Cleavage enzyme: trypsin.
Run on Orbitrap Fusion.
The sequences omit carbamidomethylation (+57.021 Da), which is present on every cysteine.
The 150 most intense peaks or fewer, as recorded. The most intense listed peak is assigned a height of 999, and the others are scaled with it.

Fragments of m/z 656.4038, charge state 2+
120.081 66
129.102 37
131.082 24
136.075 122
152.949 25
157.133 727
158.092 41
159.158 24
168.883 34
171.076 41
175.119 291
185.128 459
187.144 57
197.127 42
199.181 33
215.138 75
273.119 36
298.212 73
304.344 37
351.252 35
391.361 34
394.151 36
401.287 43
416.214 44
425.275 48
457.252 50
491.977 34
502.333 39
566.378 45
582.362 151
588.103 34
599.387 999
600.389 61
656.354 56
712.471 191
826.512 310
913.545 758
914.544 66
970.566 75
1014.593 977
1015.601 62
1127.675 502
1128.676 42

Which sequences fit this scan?
AILTSNLPTLIR
Confidence in the match: near certain, 99%
Also possible: none

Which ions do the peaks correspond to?
157.13 → a2
158.09 → y1-17
175.12 → y1
185.13 → b2
187.14 → int. LT-28
197.13 → int. LT-18
215.14 → int. LT
298.21 → b3
401.29 → y3
416.21 → int. LTSN
425.28 → int. LPTL
502.33 → y4
582.36 → y5-17
599.39 → y5
600.39 → y5+i
712.47 → y6
826.51 → y7
913.55 → y8
914.54 → y8+i
1014.59 → y9
1015.60 → y9+i
1127.68 → y10
1128.68 → y10+i

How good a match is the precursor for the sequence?
m/z calculated: 656.4034. Resulting error: +0.7 ppm.

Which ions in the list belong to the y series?
y1, y3, y4, y5, y6, y7, y8, y9 and y10.

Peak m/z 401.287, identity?
Peak at m/z 401.287, assigned y3: the last 3 residues (LIR), charge 1+.